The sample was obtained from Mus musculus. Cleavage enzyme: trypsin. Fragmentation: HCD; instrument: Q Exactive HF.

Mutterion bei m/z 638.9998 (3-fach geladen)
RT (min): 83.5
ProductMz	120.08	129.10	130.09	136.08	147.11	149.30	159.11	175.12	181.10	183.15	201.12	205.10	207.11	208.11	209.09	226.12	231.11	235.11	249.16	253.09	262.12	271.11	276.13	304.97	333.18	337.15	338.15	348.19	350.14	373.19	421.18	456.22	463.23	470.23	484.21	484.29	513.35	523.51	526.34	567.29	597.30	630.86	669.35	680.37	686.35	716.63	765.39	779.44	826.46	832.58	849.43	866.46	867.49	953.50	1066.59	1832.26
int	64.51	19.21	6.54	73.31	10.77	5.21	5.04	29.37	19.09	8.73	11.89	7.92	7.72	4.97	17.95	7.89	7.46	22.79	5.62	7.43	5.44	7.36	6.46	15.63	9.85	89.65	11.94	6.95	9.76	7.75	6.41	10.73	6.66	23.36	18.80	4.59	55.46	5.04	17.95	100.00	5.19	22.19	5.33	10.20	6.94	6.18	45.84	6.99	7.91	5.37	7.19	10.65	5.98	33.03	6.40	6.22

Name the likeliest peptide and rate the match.
EPQFIAYLSSVLPHDAK
Reliability: 0.99

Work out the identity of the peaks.
567.29 y_5 | 337.15 b_3-H2O | 136.08 immonium Y | 120.08 immonium F | 953.50 y_9 | 470.23 y_4 | 235.11 internal-AY | 129.10 y_1-H2O | 484.21 b_4-H2O | 209.09 b_2-H2O | 201.12 y_2-NH3 | 147.11 y_1 | 866.46 y_8 | 680.37 y_6 | 333.18 y_3 | 350.14 internal-PHD | 226.12 internal-PQ | 373.19 internal-PQF | 207.11 internal-AY-CO | 253.09 internal-HD | 849.43 b_7 | 779.44 y_7 | 348.19 internal-IAY | 686.35 b_6 | 463.23 internal-LPHD | 130.09 y_1-NH3 | 276.13 internal-QF | 1066.59 y_10 | 597.30 b_5-H2O

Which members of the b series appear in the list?
b6 and b7.